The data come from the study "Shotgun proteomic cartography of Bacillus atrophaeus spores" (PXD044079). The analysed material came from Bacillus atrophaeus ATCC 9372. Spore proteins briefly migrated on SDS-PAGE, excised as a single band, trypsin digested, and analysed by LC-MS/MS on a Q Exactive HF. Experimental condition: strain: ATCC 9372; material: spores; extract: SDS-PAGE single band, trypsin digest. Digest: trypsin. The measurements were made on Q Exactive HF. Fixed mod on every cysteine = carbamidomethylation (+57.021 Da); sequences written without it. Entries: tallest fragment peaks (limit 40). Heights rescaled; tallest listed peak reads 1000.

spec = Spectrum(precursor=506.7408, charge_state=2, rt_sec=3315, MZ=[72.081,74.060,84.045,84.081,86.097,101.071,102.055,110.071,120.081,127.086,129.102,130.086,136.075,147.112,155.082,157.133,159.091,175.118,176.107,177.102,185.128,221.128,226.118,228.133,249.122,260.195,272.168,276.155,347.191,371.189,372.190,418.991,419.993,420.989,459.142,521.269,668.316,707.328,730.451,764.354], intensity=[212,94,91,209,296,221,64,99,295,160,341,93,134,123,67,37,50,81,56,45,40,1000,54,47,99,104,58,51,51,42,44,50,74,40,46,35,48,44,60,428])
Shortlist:
* TFGSSWAEK (99%)
Modified residues: none; Chemical formula: C46H65N11O15; Precursor error: +0.9 ppm; Matched intensity: 59%; Backbone bonds with an ion: 5 of 8; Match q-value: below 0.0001; From protein: Permease IIC component (BATR1942_17245, A0ABM5M2N8); Organism: Bacillus atrophaeus; Observed mass: 1011.467 Da
Annotated peaks:
147.112 y1
276.155 y2
347.191 y3
707.328 y6
764.354 y7
249.122 b2
129.102 y1-H2O
130.086 y1-NH3
74.060 a1
221.128 a2
84.045 immonium E-H2O
84.081 immonium K-NH3
102.055 immonium E
120.081 immonium F
159.091 immonium W